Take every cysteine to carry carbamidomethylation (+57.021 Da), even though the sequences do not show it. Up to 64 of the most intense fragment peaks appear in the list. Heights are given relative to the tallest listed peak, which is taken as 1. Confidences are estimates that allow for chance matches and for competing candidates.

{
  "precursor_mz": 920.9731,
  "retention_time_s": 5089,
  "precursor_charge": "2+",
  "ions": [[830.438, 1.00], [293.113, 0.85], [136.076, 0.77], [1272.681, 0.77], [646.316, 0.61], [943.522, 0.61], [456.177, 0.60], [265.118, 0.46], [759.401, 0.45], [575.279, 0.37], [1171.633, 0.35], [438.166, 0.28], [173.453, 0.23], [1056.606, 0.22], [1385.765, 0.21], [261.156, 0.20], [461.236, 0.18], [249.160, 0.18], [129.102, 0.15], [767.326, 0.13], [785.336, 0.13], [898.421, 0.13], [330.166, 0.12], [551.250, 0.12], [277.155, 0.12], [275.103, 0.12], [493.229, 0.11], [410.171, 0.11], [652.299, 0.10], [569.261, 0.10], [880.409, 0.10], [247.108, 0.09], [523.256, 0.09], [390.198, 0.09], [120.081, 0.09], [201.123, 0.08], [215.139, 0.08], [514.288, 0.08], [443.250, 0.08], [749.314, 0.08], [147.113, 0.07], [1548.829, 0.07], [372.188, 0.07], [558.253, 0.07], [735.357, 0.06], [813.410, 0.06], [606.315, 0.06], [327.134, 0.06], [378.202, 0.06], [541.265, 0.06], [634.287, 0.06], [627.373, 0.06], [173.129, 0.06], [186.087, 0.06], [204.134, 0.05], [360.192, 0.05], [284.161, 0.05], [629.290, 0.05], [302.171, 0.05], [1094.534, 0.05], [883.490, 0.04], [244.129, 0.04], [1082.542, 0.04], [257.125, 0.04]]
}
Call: EYYITDLIALANAENK
P(correct): 99%
Modifications: none | Elemental formula: C83H129N19O28 | Matched intensity: 88% | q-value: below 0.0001 | Source protein: Bifunctional protein GlmU (glmU, A0AA86DXZ7) | Position in protein: 191-206 | Species: Sulfurospirillum multivorans | Neutral mass: 1839.932 Da
Marked peaks: y1-H2O (129.10), imm. Y (136.08), y1 (147.11), int. AN (186.09), int. IT (215.14), y2-NH3 (244.13), int. YI-CO (249.16), int. ANA (257.13), y2 (261.16), a2 (265.12), b2-H2O (275.10), int. YI (277.16), b2 (293.11), int. YY (327.13), int. ITD (330.17), int. YIT-H2O (360.19), y3-H2O (372.19), int. YIT (378.20), y3 (390.20), b3-H2O (438.17), int. ITDL (443.25), b3 (456.18), y4 (461.24), int. YITD (493.23), a4 (541.27), b4-H2O (551.25), y5-NH3 (558.25), b4 (569.26), y5 (575.28), y6-NH3 (629.29), y6 (646.32), b5-H2O (652.30), y7 (759.40), b6-H2O (767.33), b6 (785.34), y8-NH3 (813.41), y8 (830.44), b7-H2O (880.41), b7 (898.42), y9 (943.52), y10 (1056.61), b9 (1082.54), y11 (1171.63), y12 (1272.68), y13 (1385.77), y14 (1548.83)

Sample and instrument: Species in the dataset: Sulfurospirillum multivorans and Sulfurospirillum cavolei NBRC 109482. Recorded for this sample: material: cells; extract: crude extract, short SDS gel cleanup. Proteins were subjected to digestion with trypsin. Precursors were fragmented using HCD; instrument: Orbitrap Fusion.